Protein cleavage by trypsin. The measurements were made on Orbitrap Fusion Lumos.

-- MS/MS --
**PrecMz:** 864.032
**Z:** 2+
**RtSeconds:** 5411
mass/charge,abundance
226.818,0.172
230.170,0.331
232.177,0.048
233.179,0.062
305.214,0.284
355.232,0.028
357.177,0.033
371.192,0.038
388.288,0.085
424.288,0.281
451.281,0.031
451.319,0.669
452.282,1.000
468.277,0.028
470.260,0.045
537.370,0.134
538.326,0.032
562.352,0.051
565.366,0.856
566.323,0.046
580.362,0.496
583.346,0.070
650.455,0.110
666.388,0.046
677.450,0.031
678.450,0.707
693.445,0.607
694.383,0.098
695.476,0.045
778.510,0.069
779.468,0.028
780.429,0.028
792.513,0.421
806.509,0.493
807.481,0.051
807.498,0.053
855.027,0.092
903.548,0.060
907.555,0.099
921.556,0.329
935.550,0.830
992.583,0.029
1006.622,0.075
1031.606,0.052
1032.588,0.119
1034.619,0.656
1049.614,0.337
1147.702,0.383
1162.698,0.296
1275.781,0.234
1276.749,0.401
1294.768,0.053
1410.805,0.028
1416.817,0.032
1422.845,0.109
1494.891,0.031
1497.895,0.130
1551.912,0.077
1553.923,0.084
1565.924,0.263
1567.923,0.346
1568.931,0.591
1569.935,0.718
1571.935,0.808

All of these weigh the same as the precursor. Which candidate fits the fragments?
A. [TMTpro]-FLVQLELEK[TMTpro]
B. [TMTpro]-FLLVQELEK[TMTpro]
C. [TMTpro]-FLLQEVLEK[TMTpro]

[TMTpro]-FLLQEVLEK[TMTpro] (C). Count of matched b and y ions: 10 for A, 12 for B and 16 for C.

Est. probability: 99%
Fragment annotation:
305.214 whole tag
355.232 LLQ internal
357.177 QEV internal
371.192 LQE internal
424.288 a1
451.319 y1
452.282 b1
470.260 LQEV internal
537.370 a2
562.352 y2-H2O
565.366 b2
580.362 y2
650.455 a3
678.450 b3
693.445 y3
778.510 a4
792.513 y4
806.509 b4
855.027 prec-H2O 2+
903.548 y5-H2O
907.555 a5
921.556 y5
935.550 b5
1006.622 a6
1031.606 y6-H2O
1032.588 y6-NH3
1034.619 b6
1049.614 y6
1147.702 b7
1162.698 y7
1275.781 y8
1276.749 b8